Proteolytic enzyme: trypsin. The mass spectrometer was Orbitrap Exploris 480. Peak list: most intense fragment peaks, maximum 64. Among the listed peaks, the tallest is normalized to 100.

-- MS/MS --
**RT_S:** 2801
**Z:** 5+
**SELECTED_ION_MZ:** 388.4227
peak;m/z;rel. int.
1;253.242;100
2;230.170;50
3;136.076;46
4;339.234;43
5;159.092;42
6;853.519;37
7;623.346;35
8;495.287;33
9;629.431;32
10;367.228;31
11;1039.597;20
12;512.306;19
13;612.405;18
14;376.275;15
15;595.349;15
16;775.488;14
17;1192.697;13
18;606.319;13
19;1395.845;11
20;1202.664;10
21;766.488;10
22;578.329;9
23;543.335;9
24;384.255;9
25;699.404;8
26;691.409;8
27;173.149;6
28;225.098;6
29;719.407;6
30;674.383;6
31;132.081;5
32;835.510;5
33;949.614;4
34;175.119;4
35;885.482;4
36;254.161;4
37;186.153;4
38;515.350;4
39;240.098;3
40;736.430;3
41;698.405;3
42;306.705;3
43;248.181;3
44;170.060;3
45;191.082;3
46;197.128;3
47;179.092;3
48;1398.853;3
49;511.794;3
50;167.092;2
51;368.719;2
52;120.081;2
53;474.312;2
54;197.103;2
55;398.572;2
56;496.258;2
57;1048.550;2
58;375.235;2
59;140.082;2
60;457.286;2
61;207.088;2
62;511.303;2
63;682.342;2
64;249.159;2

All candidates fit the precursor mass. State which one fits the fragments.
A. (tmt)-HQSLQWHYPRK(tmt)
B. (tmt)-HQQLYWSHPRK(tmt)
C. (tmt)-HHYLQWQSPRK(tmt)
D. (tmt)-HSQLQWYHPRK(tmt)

B, i.e. (tmt)-HQQLYWSHPRK(tmt).

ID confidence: high, 99%
Matched peaks:
immonium Y: 136.076
immonium W: 159.092
internal SH-CO: 197.103
internal SH-H2O: 207.088
internal SH: 225.098
cleaved tag: 230.170
internal PR: 254.161
y3-NH3 2+: 306.705
a1: 339.234
b1: 367.228
b4 2+: 368.719
y4-NH3 2+: 375.235
y1: 376.275
b2: 495.287
y6-H2O 2+: 511.303
y6-NH3 2+: 511.794
y2-NH3: 515.350
a3: 595.349
b3-NH3: 606.319
y3-NH3: 612.405
b3: 623.346
y3: 629.431
b4-NH3: 719.407
b4: 736.430
y4: 766.488
y5-H2O: 835.510
y5: 853.519
y6: 1039.597
y7: 1202.664